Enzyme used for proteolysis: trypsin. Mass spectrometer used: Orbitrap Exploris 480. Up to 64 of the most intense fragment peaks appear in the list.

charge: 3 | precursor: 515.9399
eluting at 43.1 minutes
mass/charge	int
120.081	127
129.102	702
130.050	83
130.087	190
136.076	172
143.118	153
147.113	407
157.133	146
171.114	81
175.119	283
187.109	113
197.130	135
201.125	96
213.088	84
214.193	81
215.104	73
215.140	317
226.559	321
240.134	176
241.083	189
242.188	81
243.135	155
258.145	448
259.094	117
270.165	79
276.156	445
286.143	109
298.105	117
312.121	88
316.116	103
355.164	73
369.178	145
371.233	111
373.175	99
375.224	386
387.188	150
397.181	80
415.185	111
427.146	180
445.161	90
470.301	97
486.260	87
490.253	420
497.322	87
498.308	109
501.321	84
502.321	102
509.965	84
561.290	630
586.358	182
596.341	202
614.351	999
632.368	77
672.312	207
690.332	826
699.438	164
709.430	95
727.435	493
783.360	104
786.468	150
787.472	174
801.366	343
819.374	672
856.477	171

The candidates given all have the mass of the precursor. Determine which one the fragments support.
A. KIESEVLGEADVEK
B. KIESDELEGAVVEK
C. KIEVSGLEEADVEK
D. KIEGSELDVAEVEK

Answer: C

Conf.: 99%
Peak assignments: 129.10 [y1-H2O], 130.09 [y1-NH3], 143.12 [GL-CO internal], 147.11 [y1], 171.11 [GL internal], 187.11 [VS internal], 214.19 [a2], 215.10 [DV internal], 215.14 [IE-CO internal], 241.08 [EE-H2O internal], 242.19 [b2], 243.14 [IE internal], 258.15 [y2-H2O], 259.09 [EE internal], 270.17 [b5-H2O++], 276.16 [y2], 286.14 [ADV internal], 298.11 [EAD-H2O internal], 316.12 [EAD internal], 371.23 [b3], 373.18 [EVSG internal], 375.22 [y3], 387.19 [SGLE internal], 415.19 [EADV internal], 470.30 [b4], 490.25 [y4], 561.29 [y5], 586.36 [a6], 596.34 [b6-H2O], 614.35 [b6], 690.33 [y6], 699.44 [a7], 709.43 [b7-H2O], 727.44 [b7], 801.37 [y7-H2O], 819.37 [y7], 856.48 [b8]